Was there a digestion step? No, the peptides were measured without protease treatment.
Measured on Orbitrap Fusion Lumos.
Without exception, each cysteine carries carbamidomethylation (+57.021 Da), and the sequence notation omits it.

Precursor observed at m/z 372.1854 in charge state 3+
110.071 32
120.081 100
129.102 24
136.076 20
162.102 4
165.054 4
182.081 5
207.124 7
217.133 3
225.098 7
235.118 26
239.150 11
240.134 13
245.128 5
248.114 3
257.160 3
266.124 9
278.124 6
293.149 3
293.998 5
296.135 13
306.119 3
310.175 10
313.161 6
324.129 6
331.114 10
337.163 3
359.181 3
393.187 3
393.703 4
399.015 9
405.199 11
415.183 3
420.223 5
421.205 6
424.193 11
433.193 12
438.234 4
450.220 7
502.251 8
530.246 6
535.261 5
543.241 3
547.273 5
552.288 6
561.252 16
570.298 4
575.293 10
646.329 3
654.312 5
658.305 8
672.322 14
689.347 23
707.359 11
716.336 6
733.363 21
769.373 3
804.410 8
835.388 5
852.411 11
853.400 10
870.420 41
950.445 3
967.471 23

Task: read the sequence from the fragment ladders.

Precursor (3+) at m/z 372.1854: neutral mass 1113.534 Da.

Reading from the C-terminal end, the y series starts at water plus a proton (19.018):
y1 182.081: +163.063 = Y
y2 310.175: +128.094 = K
y3 438.234: +128.059 = Q
y4 575.293: +137.059 = H
y5 646.329: +71.036 = A
y6 733.363: +87.034 = S
y7 870.420: +137.057 = H
y8 967.471: +97.051 = P
What remains between the final y ion and the whole peptide (MH+)? 147.07 = F

The peptide comes out as FPHSAHQKY, calculated mass 1113.536 Da.

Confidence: 99%
Identified fragments: 120.081: imm F; 870.420: y7; 110.071: imm H; 235.118: internal PH; 967.471: y8; 733.363: y6; 136.076: imm Y; 296.135: internal HSA; 433.193: internal HSAH; 424.193: internal SAHQ; 852.411: y7-18; 575.293: y4; 853.400: y7-17; 310.175: y2; 266.124: internal HQ; 658.305: internal PHSAHQ; 207.124: internal PH-28; 225.098: internal HS; 530.246: internal PHSAH; 421.205: y3-17; 716.336: y6-17; 278.124: internal HSA-18; 182.081: y1; 420.223: y3-18; 245.128: b2; 438.234: y3; 646.329: y5; 337.163: internal AHQ; 217.133: a2; 950.445: y8-17; 257.160: internal QK; 393.187: internal PHSA; 293.149: y2-17